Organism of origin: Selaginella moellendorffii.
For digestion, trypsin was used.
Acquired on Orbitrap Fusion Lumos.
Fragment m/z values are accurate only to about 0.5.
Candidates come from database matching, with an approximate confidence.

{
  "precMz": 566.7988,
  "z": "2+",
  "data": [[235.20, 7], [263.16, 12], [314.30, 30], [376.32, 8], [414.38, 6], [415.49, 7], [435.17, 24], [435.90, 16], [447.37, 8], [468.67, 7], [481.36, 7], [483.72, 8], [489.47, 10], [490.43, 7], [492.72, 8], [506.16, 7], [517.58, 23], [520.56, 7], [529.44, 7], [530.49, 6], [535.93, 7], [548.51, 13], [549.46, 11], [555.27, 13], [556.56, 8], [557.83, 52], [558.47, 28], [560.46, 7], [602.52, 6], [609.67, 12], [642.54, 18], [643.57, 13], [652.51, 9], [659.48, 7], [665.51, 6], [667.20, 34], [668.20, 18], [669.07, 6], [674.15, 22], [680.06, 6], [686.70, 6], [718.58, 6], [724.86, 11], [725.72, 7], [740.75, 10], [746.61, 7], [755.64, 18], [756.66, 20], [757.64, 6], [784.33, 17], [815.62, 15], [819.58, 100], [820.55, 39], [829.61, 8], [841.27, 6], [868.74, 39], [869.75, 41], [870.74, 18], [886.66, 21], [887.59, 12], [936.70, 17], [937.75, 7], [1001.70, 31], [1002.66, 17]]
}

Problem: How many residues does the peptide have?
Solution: The peptide is 11 residues long.

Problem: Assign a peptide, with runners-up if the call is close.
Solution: LVTPGPSYADI, 99%

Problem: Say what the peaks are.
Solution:
314.30,b3
481.36,y4
557.83,precursor-H2O++
652.51,b7
665.51,y6
815.62,b8
819.58,y8
820.55,y8 M+1
886.66,b9
887.59,b9 M+1
1001.70,b10
1002.66,b10 M+1